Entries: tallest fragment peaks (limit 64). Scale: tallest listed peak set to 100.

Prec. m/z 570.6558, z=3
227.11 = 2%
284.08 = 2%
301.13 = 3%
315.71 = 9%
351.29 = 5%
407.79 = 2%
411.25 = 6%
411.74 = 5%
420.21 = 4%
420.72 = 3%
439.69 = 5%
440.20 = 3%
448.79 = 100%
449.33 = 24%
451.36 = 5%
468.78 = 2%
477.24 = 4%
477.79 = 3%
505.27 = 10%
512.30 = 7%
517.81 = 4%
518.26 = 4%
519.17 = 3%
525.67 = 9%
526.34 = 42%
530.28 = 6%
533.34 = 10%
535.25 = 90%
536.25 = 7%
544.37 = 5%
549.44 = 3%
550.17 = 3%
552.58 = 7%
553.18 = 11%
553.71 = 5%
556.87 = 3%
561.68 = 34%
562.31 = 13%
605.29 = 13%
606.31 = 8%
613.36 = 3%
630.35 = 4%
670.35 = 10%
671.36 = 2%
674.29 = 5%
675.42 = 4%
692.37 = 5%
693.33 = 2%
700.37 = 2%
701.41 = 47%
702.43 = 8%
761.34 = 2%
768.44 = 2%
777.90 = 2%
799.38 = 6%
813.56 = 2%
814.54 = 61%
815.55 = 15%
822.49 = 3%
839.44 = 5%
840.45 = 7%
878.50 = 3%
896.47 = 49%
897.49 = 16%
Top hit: (+304.21)-DLPALPEGTTHVR [0.99]
Chemical formula: C69[13C]7H125N19[15N]2O23; Calculated monoisotopic mass: 1708.9433 Da; Precursor error: +1.3 ppm; Explained intensity: 49%; Backbone bonds with an ion: 11 of 12; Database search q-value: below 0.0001; Precursor neutral mass: 1708.946 Da; Residues the ladder does not order: H11-V12
Marked peaks:
227.11 = 2% [?]
284.08 = 2% [?]
301.13 = 3% [?]
315.71 = 9% [b(3)++]
351.29 = 5% [?]
407.79 = 2% [?]
411.25 = 6% [y(3)]
411.74 = 5% [?]
420.21 = 4% [b(1)]
420.72 = 3% [?]
439.69 = 5% [?]
440.20 = 3% [?]
448.79 = 100% [y(8)++]
449.33 = 24% [?]
451.36 = 5% [?]
468.78 = 2% [?]
477.24 = 4% [?]
477.79 = 3% [?]
505.27 = 10% [y(9)++ or a(2)]
512.30 = 7% [y(4)]
517.81 = 4% [?]
518.26 = 4% [?]
519.17 = 3% [?]
525.67 = 9% [?]
526.34 = 42% [?]
530.28 = 6% [?]
533.34 = 10% [b(2)]
535.25 = 90% [?]
536.25 = 7% [?]
544.37 = 5% [?]
549.44 = 3% [?]
550.17 = 3% [?]
552.58 = 7% [?]
553.18 = 11% [?]
553.71 = 5% [?]
556.87 = 3% [?]
561.68 = 34% [?]
562.31 = 13% [?]
605.29 = 13% [?]
606.31 = 8% [?]
613.36 = 3% [y(5)]
630.35 = 4% [b(3)]
670.35 = 10% [y(6)]
671.36 = 2% [y(6) iso1]
674.29 = 5% [?]
675.42 = 4% [?]
692.37 = 5% [?]
693.33 = 2% [?]
700.37 = 2% [?]
701.41 = 47% [b(4)]
702.43 = 8% [b(4) iso1]
761.34 = 2% [?]
768.44 = 2% [b(12)++]
777.90 = 2% [?]
799.38 = 6% [y(7)]
813.56 = 2% [?]
814.54 = 61% [b(5)]
815.55 = 15% [b(5) iso1]
822.49 = 3% [?]
839.44 = 5% [?]
840.45 = 7% [?]
878.50 = 3% [?]
896.47 = 49% [y(8)]
897.49 = 16% [y(8) iso1]

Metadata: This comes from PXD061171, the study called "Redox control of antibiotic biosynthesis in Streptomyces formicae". The material is from Streptomyces formicae. Proteolysis: trypsin. These are CID spectra acquired on Orbitrap Eclipse. Fragments were measured at unit resolution, so match them within 0.5 m/z.